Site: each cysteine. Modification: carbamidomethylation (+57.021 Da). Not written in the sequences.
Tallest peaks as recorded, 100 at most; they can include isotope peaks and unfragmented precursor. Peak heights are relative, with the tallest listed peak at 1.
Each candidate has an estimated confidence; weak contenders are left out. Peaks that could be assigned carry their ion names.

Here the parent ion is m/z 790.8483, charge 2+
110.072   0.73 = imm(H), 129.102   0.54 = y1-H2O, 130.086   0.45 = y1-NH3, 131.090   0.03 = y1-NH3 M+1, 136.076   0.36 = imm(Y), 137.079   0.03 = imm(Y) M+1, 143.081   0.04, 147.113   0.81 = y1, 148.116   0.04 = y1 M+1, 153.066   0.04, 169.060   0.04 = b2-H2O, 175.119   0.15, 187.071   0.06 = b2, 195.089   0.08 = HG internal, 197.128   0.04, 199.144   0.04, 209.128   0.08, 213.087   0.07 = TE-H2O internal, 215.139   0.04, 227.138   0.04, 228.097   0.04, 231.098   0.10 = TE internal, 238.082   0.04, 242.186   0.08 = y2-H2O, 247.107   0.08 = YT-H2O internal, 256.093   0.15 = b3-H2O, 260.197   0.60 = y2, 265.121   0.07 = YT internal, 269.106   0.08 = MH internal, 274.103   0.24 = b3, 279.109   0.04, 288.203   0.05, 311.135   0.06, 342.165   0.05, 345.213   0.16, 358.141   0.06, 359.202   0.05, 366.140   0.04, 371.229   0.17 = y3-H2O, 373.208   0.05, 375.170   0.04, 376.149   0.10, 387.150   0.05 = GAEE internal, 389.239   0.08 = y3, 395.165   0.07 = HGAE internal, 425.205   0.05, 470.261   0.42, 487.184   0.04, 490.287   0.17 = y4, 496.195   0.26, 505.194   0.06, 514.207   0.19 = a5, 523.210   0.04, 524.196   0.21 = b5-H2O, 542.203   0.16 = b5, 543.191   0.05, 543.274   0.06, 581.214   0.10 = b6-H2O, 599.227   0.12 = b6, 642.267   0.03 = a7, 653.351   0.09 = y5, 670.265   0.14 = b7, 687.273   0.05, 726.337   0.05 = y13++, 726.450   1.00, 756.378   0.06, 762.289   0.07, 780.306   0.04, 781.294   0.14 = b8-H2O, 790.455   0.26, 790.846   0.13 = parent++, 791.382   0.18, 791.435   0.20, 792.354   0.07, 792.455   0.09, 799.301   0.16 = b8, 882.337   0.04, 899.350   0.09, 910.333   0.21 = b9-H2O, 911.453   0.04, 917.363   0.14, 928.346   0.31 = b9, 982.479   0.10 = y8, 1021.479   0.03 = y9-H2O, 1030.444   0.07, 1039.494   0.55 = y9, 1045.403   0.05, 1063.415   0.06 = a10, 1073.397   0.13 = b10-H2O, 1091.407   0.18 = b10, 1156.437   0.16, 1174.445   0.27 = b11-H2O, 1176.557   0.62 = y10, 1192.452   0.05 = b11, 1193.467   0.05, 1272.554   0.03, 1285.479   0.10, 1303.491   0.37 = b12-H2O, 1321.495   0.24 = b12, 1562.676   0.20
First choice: EGSMHGAEEYTEIK
Assignment confidence: 0.99
Competing matches: none found
Modified residues: none
Elemental formula: C66H101N17O26S
Mass error: -0.2 ppm
Intensity explained: 65%
Cleavages seen: 13 of 13
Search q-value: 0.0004
Measured neutral mass: 1579.682 Da

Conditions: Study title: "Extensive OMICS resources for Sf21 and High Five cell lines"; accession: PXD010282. Species listed for the study: Spodoptera frugiperda and Trichoplusia ni. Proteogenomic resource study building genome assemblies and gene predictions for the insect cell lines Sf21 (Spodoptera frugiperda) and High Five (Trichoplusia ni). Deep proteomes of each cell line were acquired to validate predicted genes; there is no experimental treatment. The proteins underwent trypsin digestion. Peaks come from MaxQuant's processed lists, in which most multiply charged fragments are given as 1+.